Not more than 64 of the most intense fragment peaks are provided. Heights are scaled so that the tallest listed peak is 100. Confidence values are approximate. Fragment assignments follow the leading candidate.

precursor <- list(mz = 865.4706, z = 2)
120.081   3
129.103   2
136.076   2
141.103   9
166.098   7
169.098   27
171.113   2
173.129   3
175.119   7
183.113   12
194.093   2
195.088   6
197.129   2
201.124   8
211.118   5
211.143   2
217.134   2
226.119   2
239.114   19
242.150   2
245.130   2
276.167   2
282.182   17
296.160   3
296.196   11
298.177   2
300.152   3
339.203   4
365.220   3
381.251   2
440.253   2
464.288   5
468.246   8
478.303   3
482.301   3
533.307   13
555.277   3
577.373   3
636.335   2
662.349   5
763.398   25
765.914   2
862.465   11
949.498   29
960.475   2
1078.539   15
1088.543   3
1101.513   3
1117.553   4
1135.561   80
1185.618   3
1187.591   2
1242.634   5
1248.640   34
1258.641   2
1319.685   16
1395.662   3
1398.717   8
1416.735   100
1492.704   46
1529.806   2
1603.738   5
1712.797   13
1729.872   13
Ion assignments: y1+ at 175.119, y2+ at 276.167, y5+ at 533.307, y6+ at 662.349, y7+ at 763.398, y8+ at 862.465, y9+ at 949.498, y10+ at 1078.539, y11+ at 1135.561, y12+ at 1248.640, y13+ at 1319.685, y14+ at 1416.735, b2+ at 201.124, b5+ at 482.301, y11-H2O+ at 1117.553, y14-H2O+ at 1398.717, b2-H2O+ at 183.113, b3-H2O+ at 296.196, b5-H2O+ at 464.288, b6-H2O+ at 577.373, a2+ at 173.129, int PA-CO at 141.103, int PA at 169.098, int LG at 171.113, int LP at 211.143, int ALG at 242.150, int LPA at 282.182, int PALG at 339.203, int PALGE at 468.246, int PALGES at 555.277
Call: VTLPALGESVTEGTVTR
Chance of being right: 0.99
PTMs: none; Formula: C74H128N20O27; Calculated mass: 1728.9258 Da; Share of listed intensity explained: 72%; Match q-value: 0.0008; From protein: Dihydrolipoamide acetyltransferase component of pyruvate dehydrogenase complex (dlaT, A0ABY3Z7Y8); Residues: 5-21; Taxon: Streptomyces rimosus; Precursor neutral mass: 1728.927 Da; Order not fixed by the main ion series: V1-T2, G13-V15

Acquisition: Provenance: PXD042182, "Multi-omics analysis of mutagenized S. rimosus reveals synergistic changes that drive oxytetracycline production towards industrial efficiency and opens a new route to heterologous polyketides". The sample analysed here came from Streptomyces rimosus subsp. rimosus. Recorded for this sample: material: cells. Proteolytic enzyme: trypsin. Instrument = Q Exactive HF. Note that fragments of known charge are reported as if singly charged.